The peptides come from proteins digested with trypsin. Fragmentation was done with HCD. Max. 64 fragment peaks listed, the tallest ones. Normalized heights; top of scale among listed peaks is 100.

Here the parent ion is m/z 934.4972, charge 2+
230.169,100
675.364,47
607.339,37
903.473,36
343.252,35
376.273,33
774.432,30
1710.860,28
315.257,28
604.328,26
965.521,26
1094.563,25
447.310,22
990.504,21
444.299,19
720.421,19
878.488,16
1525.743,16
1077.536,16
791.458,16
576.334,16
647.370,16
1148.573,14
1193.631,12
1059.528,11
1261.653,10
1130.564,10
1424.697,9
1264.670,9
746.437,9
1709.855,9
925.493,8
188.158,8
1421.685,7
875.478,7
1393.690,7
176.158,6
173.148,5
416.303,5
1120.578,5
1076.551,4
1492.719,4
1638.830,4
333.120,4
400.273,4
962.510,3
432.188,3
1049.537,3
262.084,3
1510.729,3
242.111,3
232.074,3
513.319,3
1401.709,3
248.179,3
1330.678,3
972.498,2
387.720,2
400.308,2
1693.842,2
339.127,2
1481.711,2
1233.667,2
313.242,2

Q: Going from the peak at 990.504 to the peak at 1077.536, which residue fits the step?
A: It works out to 87.032, which fits serine (S) (residue mass 87.032).

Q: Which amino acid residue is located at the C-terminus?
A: Residue: lysine (K).

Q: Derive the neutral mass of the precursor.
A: (m/z − 1.00728) × 2 = 1866.980 Da.

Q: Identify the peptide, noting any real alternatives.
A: (+229.16)-LTC(+57.02)AVESSALC(+57.02)AK(+229.16) [very strong, 99%]

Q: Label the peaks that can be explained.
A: 376.273 -> y1, 447.310 -> y2, 607.339 -> y3, 720.421 -> y4, 791.458 -> y5, 878.488 -> y6, 965.521 -> y7, 1094.563 -> y8, 1193.631 -> y9, 1264.670 -> y10, 1424.697 -> y11, 1525.743 -> y12, 343.252 -> b1, 444.299 -> b2, 604.328 -> b3, 675.364 -> b4, 774.432 -> b5, 903.473 -> b6, 990.504 -> b7, 1077.536 -> b8, 1148.573 -> b9, 1261.653 -> b10, 1421.685 -> b11, 1492.719 -> b12, 1076.551 -> y8-H2O, 972.498 -> b7-H2O, 1059.528 -> b8-H2O, 1130.564 -> b9-H2O, 315.257 -> a1, 416.303 -> a2, 576.334 -> a3, 647.370 -> a4, 746.437 -> a5, 875.478 -> a6, 962.510 -> a7, 1049.537 -> a8, 1120.578 -> a9, 1233.667 -> a10, 1393.690 -> a11, 925.493 -> precursor-H2O(2+), 232.074 -> int. C(+57.02)A, 262.084 -> int. TC(+57.02), 333.120 -> int. TC(+57.02)A, 432.188 -> int. TC(+57.02)AV, 230.169 -> whole tag

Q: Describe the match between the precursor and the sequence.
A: The calculated m/z comes out at 934.5047, for an error of -8.1 ppm.

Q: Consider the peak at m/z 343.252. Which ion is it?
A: Assignment for m/z 343.252: b1, i.e. the first residue (L), charge 1+.